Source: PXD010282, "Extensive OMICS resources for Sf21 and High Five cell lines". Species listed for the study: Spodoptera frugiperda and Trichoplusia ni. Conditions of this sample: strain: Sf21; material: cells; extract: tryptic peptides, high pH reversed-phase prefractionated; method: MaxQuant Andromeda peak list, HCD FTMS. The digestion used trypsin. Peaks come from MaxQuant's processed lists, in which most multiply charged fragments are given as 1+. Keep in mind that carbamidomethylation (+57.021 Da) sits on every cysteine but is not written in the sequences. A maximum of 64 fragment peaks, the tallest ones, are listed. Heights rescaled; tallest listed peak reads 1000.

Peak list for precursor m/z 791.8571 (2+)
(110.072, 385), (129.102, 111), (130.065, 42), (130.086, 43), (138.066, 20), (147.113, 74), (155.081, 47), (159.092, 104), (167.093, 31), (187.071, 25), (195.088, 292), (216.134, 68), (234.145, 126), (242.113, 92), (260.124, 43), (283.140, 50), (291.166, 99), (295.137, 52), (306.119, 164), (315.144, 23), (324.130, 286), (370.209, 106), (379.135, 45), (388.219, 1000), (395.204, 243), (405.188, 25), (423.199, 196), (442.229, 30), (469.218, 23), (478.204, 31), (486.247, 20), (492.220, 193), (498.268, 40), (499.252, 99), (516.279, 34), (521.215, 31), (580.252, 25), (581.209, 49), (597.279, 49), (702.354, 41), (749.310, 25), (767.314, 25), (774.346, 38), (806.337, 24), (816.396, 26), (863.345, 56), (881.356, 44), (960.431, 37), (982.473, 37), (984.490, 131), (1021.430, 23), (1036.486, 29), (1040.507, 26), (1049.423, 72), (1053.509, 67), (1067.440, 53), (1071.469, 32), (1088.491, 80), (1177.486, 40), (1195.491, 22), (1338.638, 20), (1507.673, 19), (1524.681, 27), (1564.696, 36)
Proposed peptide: HGEVCP(+15.99)ANWQPGSK
Probability: 0.75
Observed mass: 1581.700 Da
Matched peaks:
(110.072, 385) immonium H, (129.102, 111) y1-H2O, (130.065, 42) unassigned, (130.086, 43) y1-NH3, (138.066, 20) unassigned, (147.113, 74) y1, (155.081, 47) internal PG, (159.092, 104) immonium W, (167.093, 31) a2, (187.071, 25) internal GE, (195.088, 292) b2, (216.134, 68) y2-H2O, (234.145, 126) y2, (242.113, 92) internal PGS, (260.124, 43) unassigned, (283.140, 50) internal QPG, (291.166, 99) y3, (295.137, 52) unassigned, (306.119, 164) b3-H2O, (315.144, 23) internal WQ, (324.130, 286) b3, (370.209, 106) y4-H2O, (379.135, 45) unassigned, (388.219, 1000) y4, (395.204, 243) a4, (405.188, 25) b4-H2O, (423.199, 196) b4, (442.229, 30) unassigned, (469.218, 23) internal WQPG, (478.204, 31) unassigned, (486.247, 20) unassigned, (492.220, 193) unassigned, (498.268, 40) y5-H2O, (499.252, 99) y5-NH3, (516.279, 34) y5, (521.215, 31) unassigned, (580.252, 25) unassigned, (581.209, 49) unassigned, (597.279, 49) unassigned, (702.354, 41) y6, (749.310, 25) b7-H2O, (767.314, 25) b7, (774.346, 38) unassigned, (806.337, 24) unassigned, (816.396, 26) y7, (863.345, 56) b8-H2O, (881.356, 44) b8, (960.431, 37) unassigned, (982.473, 37) y9-H2O, (984.490, 131) unassigned, (1021.430, 23) unassigned, (1036.486, 29) unassigned, (1040.507, 26) unassigned, (1049.423, 72) b9-H2O, (1053.509, 67) unassigned, (1067.440, 53) b9, (1071.469, 32) unassigned, (1088.491, 80) unassigned, (1177.486, 40) b10-H2O, (1195.491, 22) b10, (1338.638, 20) unassigned, (1507.673, 19) unassigned, (1524.681, 27) unassigned, (1564.696, 36) unassigned